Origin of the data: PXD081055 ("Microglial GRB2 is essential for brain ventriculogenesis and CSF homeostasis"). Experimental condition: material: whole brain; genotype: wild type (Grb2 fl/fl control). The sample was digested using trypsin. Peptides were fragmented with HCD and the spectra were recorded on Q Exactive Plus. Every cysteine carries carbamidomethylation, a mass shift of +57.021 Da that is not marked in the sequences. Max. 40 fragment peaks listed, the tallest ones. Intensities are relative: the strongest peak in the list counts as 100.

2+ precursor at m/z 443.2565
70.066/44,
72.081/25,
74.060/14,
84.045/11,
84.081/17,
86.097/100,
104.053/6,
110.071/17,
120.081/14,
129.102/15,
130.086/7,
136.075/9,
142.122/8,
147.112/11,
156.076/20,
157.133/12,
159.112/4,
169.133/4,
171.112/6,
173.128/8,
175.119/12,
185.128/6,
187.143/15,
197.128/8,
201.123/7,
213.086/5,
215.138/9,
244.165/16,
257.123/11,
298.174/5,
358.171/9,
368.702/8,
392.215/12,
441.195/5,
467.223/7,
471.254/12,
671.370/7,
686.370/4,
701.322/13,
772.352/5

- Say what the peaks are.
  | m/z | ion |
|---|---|
| 156.08 | y1 +H |
| 257.12 | y2 +T |
| 358.17 | y3 +T |
| 471.25 | y4 +L |
| 671.37 | y6 +TV |
| 215.14 | b2 +LT |
| 197.13 | b2-H2O |
| 298.17 | b3-H2O |
| 187.14 | a2 |
| 173.13 | internal TV-CO |
| 201.12 | internal TV |
| 72.08 | imm(V) |
| 74.06 | imm(T) |
| 86.10 | imm(L/I) |
| 110.07 | imm(H) |

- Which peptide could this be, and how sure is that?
  1. LTTVLTTH (prob. 99%)

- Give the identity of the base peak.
  The ion imm(L/I) gives the peak at m/z 86.097; it corresponds to the immonium ion of leucine or isoleucine.